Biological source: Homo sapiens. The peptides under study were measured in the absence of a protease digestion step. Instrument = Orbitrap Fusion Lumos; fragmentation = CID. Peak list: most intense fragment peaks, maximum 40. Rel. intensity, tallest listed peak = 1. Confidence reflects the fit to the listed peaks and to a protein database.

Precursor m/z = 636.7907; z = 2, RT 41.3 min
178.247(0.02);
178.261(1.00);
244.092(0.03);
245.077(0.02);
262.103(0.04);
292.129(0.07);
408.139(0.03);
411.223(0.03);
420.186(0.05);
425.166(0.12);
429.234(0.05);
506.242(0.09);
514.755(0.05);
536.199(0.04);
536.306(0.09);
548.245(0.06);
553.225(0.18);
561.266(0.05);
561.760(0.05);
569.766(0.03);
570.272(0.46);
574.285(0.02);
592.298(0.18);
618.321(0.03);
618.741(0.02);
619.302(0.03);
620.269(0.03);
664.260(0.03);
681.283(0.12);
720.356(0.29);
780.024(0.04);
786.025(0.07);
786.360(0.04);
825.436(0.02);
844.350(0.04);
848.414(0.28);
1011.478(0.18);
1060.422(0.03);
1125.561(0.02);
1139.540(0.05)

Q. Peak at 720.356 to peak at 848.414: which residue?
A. Here the gap is 128.058, a match for glutamine (Q) with its residue mass of 128.059.

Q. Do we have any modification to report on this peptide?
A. No modifications to list.

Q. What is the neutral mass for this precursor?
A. Take the m/z, subtract 1.00728, multiply what remains by 2, and you get 1271.567 Da.

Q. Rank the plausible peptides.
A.
- LVSEYQQYQD [confident]

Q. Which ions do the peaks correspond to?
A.
- 244.092: y2-18
- 245.077: y2-17
- 262.103: y2
- 292.129: internal YQ
- 408.139: y3-17
- 411.223: b4-18
- 420.186: internal YQQ
- 425.166: y3
- 429.234: b4
- 536.199: y4-17
- 548.245: internal QQYQ
- 553.225: y4
- 574.285: b5-18
- 592.298: b5
- 664.260: y5-17
- 681.283: y5
- 720.356: b6
- 844.350: y6
- 848.414: b7
- 1011.478: b8
- 1060.422: y8
- 1139.540: b9

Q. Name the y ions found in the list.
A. y2, y3, y4, y5, y6 and y8.

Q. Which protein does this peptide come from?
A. Tubulin beta-3 chain (TUBB3, Q13509), residues 418 to 427; the same sequence is also encoded elsewhere (other genes: 8).